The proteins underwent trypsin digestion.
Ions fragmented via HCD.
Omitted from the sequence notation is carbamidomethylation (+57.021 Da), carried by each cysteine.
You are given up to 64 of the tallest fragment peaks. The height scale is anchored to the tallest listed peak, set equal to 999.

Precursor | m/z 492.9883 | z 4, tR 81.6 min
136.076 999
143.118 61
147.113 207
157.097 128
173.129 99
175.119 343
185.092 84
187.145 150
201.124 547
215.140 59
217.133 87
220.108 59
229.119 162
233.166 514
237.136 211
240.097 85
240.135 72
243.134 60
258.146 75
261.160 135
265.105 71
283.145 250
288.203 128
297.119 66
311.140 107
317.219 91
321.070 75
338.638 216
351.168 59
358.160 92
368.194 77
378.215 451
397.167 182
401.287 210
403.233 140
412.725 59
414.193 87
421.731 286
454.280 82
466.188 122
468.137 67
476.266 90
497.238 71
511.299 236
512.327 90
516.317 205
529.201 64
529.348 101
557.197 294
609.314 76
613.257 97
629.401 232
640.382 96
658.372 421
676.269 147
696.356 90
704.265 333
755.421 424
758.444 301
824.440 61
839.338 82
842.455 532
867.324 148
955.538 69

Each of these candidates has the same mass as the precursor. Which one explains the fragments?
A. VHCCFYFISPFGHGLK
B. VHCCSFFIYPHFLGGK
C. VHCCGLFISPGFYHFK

Answer: A

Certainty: 0.99
Fragment ions:
| m/z | ion |
|---|---|
| 136.076 | immonium Y |
| 201.124 | internal-IS |
| 842.455 | y8 |
| 233.166 | internal-FI-CO |
| 378.215 | y7++ |
| 755.421 | y7 |
| 658.372 | y6 |
| 704.265 | b5 |
| 557.197 | b4 |
| 421.731 | y8++ |
| 283.145 | internal-FY-CO |
| 511.299 | y5 |
| 237.136 | b2 |
| 147.113 | y1 |
| 397.167 | b3 |
| 867.324 | b6 |
| 676.269 | a5 |
| 261.160 | internal-FI |
| 157.097 | internal-SP-CO |
| 311.140 | internal-FY |
| 173.129 | internal-IS-CO |
| 317.219 | y3 |
| 185.092 | internal-SP |
| 454.280 | y4 |
| 839.338 | a6 |
| 609.314 | internal-PFGHGL |
| 321.070 | internal-CC |
| 955.538 | y9 |
| 468.137 | internal-CCF |
| 529.201 | a4 |
| 824.440 | y8-H2O |
| 412.725 | y8-H2O++ |